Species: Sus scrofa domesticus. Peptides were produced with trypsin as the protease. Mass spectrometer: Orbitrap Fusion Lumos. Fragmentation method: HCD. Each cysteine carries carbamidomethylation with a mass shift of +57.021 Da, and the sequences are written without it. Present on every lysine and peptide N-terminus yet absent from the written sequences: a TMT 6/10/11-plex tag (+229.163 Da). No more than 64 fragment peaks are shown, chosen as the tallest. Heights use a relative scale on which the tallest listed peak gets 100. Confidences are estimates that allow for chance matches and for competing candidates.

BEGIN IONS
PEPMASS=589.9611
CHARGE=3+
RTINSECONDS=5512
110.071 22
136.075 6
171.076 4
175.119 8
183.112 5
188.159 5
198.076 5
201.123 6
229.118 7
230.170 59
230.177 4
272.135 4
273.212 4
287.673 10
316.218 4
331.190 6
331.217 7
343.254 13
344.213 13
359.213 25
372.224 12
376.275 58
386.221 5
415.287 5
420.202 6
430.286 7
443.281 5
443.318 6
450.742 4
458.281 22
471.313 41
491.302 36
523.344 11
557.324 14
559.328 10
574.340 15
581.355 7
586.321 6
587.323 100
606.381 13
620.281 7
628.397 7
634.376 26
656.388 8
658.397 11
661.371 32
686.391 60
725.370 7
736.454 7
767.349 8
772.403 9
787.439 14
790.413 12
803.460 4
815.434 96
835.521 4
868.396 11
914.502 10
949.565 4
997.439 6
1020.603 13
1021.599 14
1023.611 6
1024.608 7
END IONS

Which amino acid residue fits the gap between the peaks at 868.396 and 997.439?
With a residue mass of 129.043, glutamate (E) matches the gap of 129.043.

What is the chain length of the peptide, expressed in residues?
Peptide length = 12 residues.

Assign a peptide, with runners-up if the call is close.
#1 LQYHETFAEMNR | 99%

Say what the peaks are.
175.119 is y1; 420.202 is y3; 620.281 is y5; 767.349 is y6; 868.396 is y7; 997.439 is y8; 343.254 is b1; 471.313 is b2; 634.376 is b3; 386.221 is b4++; 450.742 is b5++; 272.135 is y2-NH3; 443.318 is a2; 606.381 is a3; 110.071 is imm. H; 136.075 is imm. Y; 230.170 is tag ion
Likely also present: EVEVEVESM[+15.9949]DK, charge 3, m/z 589.97; its peaks: 376.275 is y1; 458.281 is b2; 491.302 is y2; 587.323 is b3; 686.391 is b4; 725.370 is y4; 815.434 is b5; 914.502 is b6